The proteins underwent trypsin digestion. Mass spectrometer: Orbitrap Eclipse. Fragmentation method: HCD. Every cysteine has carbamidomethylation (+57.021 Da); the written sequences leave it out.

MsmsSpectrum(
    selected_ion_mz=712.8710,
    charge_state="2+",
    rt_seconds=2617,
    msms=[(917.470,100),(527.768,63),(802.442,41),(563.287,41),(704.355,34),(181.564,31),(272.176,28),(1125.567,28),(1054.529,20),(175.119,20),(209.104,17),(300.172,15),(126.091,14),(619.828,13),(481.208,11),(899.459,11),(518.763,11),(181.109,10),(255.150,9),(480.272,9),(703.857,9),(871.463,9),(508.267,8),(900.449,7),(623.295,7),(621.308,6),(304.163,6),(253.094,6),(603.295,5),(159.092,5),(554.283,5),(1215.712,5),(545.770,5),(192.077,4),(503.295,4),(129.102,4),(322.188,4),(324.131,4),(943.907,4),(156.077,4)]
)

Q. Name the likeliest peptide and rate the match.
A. WLAHN(deam)GEINTLR (almost certain, 99%)

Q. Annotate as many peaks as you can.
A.
159.092	immonium W
175.119	y(1)
181.109	AH-CO internal
209.104	AH internal
253.094	HN(deam) internal
272.176	a(2)
300.172	b(2)
322.188	LAH internal
324.131	AHN(deam) internal
480.272	a(4)
503.295	y(4)
508.267	b(4)
518.763	y(9)-H2O++
527.768	y(9)++
554.283	y(10)-H2O++
563.287	y(10)++
619.828	y(11)++
623.295	b(5)
703.857	precursor-H2O++
704.355	precursor-NH3++
802.442	y(7)
899.459	y(8)-H2O
900.449	y(8)-NH3
917.470	y(8)
1054.529	y(9)
1125.567	y(10)